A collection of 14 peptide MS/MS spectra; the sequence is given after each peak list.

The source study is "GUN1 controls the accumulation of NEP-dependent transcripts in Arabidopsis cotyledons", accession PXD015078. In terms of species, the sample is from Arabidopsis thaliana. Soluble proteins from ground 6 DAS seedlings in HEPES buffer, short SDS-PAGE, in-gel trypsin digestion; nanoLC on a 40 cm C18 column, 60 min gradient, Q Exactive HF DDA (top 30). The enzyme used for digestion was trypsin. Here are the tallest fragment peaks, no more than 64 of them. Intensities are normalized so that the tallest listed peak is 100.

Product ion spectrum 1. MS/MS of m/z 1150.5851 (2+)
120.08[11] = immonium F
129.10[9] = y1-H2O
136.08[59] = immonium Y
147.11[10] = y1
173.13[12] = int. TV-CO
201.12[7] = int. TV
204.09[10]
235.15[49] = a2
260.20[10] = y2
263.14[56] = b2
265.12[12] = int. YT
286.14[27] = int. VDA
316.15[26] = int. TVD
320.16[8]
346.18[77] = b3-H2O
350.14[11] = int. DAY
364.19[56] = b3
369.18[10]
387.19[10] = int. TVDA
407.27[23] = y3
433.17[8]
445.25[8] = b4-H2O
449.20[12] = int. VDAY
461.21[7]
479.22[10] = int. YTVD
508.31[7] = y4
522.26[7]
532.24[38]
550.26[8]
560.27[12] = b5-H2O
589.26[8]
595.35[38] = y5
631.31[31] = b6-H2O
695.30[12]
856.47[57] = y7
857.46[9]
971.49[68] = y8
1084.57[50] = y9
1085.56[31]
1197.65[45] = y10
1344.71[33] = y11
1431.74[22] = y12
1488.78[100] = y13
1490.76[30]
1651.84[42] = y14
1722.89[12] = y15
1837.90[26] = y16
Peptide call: VYTVDAYGSFLIDNFSTFIK
Certainty: confident, 99%
Stretches of unproven order: V1-Y2, N14-F15

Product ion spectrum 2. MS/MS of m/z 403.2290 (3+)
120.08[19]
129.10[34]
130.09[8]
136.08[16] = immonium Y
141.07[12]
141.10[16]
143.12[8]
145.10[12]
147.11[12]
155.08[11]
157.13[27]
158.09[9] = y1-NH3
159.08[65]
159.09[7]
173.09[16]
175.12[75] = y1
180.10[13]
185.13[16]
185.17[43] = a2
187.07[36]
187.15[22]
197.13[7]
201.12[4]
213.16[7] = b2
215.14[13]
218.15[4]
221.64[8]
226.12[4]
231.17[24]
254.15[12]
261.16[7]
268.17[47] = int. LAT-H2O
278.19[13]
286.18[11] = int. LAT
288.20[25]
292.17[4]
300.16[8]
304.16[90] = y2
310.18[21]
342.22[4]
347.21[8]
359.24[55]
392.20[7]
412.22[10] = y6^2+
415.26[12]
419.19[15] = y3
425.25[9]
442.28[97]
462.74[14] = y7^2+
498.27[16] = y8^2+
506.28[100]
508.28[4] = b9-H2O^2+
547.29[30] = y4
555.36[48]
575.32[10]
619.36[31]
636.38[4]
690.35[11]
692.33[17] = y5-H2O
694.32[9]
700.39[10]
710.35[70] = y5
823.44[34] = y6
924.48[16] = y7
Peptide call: VLATLYKDER
Certainty: confident, 99%
Stretches of unproven order: V1-L2

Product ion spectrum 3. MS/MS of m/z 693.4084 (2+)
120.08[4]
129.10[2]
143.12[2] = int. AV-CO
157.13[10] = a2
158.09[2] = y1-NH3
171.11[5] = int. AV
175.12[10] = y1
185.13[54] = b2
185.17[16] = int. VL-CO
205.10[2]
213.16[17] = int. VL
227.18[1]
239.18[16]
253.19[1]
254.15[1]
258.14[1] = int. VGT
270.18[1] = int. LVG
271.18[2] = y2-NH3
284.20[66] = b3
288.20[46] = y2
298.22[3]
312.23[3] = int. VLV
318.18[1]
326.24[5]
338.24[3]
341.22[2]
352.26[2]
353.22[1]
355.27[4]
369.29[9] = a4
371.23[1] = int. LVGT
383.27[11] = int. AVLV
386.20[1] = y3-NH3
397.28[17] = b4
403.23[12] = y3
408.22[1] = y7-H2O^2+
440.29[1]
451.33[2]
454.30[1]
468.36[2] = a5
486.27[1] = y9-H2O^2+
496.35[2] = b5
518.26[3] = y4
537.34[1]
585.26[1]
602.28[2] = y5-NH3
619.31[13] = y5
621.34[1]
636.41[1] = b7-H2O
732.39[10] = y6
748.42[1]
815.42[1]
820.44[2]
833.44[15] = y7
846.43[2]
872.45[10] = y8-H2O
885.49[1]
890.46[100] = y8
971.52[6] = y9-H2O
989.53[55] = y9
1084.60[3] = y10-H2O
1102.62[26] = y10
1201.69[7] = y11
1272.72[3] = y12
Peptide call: IAVLVGTITDDLR
Certainty: confident, 99%
Stretches of unproven order: none

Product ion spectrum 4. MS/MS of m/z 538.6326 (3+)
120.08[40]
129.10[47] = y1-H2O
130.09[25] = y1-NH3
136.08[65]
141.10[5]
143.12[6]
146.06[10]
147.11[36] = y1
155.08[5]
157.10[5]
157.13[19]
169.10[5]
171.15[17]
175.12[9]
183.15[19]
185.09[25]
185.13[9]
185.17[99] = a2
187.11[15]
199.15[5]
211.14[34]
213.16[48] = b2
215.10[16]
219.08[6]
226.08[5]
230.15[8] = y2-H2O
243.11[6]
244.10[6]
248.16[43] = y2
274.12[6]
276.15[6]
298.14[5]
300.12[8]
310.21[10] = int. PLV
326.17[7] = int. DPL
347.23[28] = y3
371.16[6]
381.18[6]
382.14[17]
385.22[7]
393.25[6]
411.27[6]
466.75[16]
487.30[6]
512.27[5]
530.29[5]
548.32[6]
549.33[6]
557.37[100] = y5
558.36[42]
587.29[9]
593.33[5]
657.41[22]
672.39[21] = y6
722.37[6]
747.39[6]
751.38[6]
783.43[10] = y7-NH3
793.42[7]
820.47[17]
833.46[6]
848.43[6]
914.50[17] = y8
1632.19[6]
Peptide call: LVVDTTANQDPLVTK
Certainty: confident, 99%
Stretches of unproven order: L1-V2, V3-A7, N8-Q9, P11-L12

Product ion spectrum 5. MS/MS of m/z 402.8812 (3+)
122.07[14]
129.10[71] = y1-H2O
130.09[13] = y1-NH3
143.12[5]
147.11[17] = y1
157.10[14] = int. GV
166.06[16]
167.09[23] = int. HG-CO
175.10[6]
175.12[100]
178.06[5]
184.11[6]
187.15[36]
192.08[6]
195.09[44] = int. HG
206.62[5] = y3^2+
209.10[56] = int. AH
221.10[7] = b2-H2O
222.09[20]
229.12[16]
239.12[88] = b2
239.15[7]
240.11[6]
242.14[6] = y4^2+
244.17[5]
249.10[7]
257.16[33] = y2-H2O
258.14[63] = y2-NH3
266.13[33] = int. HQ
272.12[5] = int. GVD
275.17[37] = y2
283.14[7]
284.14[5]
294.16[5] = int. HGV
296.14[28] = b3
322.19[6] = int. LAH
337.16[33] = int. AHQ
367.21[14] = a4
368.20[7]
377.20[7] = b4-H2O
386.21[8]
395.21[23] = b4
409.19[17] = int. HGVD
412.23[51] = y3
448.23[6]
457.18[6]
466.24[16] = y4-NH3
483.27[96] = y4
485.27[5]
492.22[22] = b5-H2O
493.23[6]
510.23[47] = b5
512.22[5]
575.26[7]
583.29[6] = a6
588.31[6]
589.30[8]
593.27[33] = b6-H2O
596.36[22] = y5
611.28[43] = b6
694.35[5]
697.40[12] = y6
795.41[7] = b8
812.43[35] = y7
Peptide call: THGVDTLAHQK
Certainty: confident, 99%
Stretches of unproven order: T1-H2

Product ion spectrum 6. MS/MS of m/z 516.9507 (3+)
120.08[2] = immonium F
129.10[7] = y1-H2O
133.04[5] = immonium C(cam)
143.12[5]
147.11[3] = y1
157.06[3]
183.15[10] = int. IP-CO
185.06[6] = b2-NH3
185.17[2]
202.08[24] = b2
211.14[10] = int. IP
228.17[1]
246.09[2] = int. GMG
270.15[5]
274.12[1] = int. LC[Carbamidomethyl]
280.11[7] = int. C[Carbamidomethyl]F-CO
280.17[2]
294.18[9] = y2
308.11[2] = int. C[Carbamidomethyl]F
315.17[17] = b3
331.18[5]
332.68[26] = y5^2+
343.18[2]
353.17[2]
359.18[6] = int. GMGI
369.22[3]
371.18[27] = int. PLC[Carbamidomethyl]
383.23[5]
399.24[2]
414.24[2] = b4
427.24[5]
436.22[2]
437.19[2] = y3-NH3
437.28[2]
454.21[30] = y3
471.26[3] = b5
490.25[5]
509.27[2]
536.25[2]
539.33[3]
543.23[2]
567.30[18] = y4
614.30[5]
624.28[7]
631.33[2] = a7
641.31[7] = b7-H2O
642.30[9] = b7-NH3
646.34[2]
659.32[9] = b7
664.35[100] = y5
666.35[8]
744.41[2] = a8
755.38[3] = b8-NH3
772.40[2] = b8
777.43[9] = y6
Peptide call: SNLVGMGIIPLC[Carbamidomethyl]FK
Certainty: confident, 99%
Stretches of unproven order: S1-N2, M6-G7

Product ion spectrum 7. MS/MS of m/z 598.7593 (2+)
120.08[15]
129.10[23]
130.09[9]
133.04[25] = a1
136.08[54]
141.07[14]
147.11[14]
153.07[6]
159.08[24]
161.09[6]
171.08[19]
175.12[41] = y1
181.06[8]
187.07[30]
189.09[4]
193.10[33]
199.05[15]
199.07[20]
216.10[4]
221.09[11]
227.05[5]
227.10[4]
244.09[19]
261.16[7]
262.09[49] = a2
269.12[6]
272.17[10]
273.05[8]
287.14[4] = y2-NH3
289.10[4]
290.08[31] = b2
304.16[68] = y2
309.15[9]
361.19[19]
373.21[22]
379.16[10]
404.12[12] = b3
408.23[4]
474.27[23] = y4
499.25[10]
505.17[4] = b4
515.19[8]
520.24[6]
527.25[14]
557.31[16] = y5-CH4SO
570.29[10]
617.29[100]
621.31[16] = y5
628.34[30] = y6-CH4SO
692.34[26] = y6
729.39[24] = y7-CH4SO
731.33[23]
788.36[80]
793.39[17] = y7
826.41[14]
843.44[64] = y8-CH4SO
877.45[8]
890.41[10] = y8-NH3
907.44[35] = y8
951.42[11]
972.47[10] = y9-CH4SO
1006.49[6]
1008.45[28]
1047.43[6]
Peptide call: C[Carbamidomethyl]ENTAM[Oxidation]LGER
Certainty: probable, 90%
Also possible: C[Carbamidomethyl]ENTSMLGER (unlikely, 10%)
The evidence is split between these peptides.
Stretches of unproven order: C1-E2, L7-G8

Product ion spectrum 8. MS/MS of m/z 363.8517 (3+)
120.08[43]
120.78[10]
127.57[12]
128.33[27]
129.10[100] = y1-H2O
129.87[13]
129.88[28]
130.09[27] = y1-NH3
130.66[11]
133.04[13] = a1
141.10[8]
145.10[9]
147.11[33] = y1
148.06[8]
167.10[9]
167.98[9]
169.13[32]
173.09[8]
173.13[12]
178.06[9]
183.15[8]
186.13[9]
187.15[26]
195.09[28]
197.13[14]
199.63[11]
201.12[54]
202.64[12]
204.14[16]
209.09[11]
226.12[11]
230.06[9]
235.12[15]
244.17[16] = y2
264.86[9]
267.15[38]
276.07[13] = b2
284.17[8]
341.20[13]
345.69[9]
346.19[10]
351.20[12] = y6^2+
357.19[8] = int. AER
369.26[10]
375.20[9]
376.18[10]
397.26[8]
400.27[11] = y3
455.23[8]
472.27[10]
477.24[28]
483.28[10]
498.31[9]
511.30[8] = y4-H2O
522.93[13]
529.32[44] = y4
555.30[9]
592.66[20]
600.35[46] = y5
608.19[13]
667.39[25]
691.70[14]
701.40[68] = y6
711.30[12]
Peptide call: C[Carbamidomethyl]DITAERPK
Certainty: confident, 99%
Stretches of unproven order: C1-D2

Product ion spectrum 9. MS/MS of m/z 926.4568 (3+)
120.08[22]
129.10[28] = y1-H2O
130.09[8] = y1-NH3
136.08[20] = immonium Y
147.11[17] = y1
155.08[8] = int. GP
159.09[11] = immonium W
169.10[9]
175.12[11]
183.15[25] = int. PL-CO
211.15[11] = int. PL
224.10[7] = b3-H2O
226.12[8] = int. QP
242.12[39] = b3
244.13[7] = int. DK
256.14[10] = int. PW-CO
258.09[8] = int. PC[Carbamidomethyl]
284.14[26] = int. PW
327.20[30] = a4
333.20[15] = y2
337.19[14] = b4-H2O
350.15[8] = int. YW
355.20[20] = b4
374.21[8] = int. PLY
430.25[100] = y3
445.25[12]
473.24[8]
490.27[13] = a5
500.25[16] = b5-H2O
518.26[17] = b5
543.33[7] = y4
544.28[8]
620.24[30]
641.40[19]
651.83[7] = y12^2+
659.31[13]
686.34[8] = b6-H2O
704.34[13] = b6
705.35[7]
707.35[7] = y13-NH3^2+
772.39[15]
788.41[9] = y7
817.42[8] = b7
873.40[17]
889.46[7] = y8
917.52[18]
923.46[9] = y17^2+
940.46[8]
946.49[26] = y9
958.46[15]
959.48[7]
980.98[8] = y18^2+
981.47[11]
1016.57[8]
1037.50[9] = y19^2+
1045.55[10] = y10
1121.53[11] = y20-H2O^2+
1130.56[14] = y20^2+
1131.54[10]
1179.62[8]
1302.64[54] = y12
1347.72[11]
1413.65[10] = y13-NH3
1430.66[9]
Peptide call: SGPLYWIDTADKQPC[Carbamidomethyl]VGTGGMIPWK
Certainty: confident, 99%
Stretches of unproven order: S1-P3, T9-Q13, P14-C15, G19-M21

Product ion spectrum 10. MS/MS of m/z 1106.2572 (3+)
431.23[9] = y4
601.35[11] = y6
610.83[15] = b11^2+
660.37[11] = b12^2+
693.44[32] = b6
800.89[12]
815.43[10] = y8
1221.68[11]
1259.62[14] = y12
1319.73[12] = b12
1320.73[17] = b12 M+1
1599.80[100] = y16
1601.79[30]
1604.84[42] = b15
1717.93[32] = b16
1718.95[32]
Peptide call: RIPIVNPATEEVIGDIPAATTEDVDVAVNAAR
Certainty: probable, 90%
Stretches of unproven order: R1-N6, P7-E11, I13-D15, P17-T20, T21-V24, D25-V26, A27-V28, N29-R32

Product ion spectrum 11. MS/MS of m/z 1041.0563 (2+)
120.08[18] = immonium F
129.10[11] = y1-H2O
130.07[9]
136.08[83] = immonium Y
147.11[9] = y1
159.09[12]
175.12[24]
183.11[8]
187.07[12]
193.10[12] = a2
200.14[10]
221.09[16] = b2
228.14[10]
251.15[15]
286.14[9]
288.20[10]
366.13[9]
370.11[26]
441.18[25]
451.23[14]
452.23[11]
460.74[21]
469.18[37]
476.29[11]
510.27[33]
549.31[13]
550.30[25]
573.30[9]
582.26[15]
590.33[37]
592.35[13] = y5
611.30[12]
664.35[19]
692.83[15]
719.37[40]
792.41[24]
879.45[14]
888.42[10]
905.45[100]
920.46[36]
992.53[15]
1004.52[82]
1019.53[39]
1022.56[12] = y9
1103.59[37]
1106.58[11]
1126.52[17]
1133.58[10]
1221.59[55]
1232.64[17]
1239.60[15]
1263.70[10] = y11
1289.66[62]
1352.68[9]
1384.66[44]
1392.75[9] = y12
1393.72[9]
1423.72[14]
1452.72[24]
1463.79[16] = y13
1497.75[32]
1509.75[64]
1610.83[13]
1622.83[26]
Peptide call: GYLGQVAELQSTLEAFQVK
Certainty: probable, 90%
Stretches of unproven order: G1-Y2, L3-V6, L9-Q10, S11-E14, A15-V18

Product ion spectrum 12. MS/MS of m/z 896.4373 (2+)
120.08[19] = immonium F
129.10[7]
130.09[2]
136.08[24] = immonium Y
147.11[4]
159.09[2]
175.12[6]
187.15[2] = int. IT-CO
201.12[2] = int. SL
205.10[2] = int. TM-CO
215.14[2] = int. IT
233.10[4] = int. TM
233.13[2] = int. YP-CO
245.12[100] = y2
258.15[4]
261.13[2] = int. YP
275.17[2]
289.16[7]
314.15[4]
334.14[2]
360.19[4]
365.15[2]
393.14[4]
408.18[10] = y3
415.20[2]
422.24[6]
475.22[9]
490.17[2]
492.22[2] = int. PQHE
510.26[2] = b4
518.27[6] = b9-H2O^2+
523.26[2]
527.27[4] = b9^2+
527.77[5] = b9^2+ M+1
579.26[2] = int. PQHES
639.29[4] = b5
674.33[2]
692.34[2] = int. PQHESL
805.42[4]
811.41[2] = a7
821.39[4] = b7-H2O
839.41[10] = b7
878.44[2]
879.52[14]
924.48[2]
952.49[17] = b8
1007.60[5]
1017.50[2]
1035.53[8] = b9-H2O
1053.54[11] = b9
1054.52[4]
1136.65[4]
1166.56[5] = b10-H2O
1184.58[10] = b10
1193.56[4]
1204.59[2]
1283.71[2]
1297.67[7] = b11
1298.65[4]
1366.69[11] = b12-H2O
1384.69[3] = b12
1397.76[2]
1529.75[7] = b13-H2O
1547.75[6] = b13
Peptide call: FPQHESLITMLSYPE
Certainty: confident, 99%
Stretches of unproven order: F1-H4, S6-L7, P14-E15

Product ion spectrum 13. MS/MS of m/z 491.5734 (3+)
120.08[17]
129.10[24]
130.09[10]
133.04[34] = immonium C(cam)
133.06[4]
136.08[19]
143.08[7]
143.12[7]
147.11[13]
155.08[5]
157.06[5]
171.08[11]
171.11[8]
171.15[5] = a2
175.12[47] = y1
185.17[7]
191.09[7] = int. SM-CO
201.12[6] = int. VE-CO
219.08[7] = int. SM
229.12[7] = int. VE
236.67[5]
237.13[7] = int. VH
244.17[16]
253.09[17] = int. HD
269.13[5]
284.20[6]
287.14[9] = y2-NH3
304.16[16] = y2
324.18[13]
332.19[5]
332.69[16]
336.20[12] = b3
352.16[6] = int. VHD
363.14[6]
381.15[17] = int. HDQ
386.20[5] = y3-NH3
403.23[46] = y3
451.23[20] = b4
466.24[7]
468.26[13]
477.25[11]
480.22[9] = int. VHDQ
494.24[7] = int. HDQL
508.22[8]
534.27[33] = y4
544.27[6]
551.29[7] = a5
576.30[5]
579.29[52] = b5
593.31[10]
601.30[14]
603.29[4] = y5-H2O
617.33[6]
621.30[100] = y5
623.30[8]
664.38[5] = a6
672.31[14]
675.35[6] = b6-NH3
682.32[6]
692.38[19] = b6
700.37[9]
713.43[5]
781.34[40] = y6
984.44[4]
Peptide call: VVHDQLC[Carbamidomethyl]SMVER
Certainty: confident, 99%
Stretches of unproven order: V1-H3

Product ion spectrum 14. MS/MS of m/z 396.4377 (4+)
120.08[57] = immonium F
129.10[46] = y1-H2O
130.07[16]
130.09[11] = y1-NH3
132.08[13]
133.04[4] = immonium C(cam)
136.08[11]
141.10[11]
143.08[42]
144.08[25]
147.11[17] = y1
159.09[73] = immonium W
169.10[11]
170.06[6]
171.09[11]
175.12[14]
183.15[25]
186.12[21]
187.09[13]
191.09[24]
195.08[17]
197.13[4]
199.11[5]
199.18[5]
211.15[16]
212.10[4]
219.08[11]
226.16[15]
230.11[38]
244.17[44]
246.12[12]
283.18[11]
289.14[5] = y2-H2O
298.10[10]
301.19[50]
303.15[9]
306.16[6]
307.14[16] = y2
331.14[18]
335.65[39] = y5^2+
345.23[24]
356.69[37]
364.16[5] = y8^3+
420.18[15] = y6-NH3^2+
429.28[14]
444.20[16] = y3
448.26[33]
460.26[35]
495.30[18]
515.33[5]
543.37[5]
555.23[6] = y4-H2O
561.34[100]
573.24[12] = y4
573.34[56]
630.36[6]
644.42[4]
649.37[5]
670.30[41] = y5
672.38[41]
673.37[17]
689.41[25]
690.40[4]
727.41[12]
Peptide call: NIHQFSWPEHC[Carbamidomethyl]K
Certainty: confident, 99%
Stretches of unproven order: N1-Q4, F5-W7